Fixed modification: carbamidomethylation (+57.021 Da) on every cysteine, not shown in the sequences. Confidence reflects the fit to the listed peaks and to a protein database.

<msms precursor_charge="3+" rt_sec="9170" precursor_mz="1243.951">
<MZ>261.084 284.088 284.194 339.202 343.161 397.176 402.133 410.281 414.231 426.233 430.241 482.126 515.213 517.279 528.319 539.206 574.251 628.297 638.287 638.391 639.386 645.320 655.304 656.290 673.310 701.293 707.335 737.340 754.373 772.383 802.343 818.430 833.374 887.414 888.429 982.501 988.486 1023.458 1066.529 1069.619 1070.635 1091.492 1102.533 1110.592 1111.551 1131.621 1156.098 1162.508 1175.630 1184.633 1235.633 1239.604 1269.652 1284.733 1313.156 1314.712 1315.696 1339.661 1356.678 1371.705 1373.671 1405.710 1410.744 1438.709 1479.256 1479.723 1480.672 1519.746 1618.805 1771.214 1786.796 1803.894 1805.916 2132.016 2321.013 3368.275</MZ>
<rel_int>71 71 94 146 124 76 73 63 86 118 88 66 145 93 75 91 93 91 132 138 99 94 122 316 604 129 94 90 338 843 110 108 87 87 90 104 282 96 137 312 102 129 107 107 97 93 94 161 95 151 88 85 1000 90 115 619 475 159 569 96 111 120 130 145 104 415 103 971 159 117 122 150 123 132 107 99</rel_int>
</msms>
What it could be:
* NVESSGVVPQ(+0.98)ISLVMGPCAGGAVYSPAITDFTFMVK - 80%
Neutral mass: 3728.831 Da
Interpreted peaks:
1269.652	y11
1519.746	y13
772.383	b8
673.310	b7
1356.678	y12
1479.723	y28²⁺
754.373	b8-H2O
656.290	b7-NH3
988.486	y8
1618.805	y14
1339.661	y12-NH3
1803.894	y17
1066.529	y20²⁺
2132.016	y20
1410.744	b14
343.161	b3
655.304	b7-H2O
1111.551	b11
645.320	a7
574.251	b6

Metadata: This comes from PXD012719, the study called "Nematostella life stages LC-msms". The analysed material came from Nematostella vectensis. The digest was prepared with trypsin. Data were collected with HCD fragmentation on Q Exactive.